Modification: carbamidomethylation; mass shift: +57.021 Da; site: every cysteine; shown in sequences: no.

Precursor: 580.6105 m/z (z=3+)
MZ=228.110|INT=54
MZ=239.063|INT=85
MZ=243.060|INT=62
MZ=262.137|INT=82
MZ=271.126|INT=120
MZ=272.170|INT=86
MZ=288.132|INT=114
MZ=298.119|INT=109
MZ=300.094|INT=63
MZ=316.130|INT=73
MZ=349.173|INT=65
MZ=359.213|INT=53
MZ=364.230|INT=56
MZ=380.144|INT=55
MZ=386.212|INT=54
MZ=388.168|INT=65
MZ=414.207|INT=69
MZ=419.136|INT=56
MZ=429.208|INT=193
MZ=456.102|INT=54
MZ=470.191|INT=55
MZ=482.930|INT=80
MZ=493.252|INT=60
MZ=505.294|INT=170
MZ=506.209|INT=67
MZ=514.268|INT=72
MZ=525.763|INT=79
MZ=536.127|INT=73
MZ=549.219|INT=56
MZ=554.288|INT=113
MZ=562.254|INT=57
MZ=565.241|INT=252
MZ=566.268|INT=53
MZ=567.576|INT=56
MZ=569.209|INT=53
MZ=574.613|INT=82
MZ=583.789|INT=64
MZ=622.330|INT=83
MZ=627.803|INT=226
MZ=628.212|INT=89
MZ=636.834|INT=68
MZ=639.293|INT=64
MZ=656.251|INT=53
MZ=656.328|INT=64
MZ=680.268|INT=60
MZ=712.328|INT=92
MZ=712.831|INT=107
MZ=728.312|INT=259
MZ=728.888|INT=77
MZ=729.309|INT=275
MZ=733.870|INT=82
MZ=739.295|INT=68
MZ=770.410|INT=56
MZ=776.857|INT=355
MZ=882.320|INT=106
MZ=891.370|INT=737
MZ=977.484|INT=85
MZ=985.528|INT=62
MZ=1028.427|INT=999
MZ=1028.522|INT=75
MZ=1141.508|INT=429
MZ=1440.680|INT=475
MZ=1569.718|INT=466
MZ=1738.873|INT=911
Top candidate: GLEWILHYYTDSDK (confidence 95%)
Mods: none | Formula: C81H114N18O25 | Calculated mass: 1738.8203 Da | Precursor error: -6.1 ppm | Bonds covered: 10 of 13 | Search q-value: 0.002
Peak labels: 262.14 -> y(2), 288.13 -> internal EW-CO, 298.12 -> internal EW-H2O, 316.13 -> internal EW, 349.17 -> y(3), 364.23 -> internal ILH, 380.14 -> internal YTD, 506.21 -> y(8)-NH3^2, 562.25 -> y(9)-H2O^2, 565.24 -> y(5), 574.61 -> precursor-H2O^3, 627.80 -> y(10)^2, 712.33 -> y(11)-NH3^2, 712.83 -> y(11)-NH3^2 iso1, 728.31 -> y(6), 776.86 -> y(12)-NH3^2, 891.37 -> y(7), 1028.43 -> y(8), 1141.51 -> y(9), 1440.68 -> y(11), 1569.72 -> y(12)

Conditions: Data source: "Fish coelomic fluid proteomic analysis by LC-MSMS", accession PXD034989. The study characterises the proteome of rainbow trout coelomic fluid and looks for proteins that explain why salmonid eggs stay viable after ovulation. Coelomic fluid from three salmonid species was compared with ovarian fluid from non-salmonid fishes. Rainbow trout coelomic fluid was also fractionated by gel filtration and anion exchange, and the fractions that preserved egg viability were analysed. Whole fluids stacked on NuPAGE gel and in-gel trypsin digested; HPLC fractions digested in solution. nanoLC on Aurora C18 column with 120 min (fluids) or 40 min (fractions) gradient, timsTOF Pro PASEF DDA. The enzyme used for digestion was trypsin. Mass spectrometer: timsTOF Pro.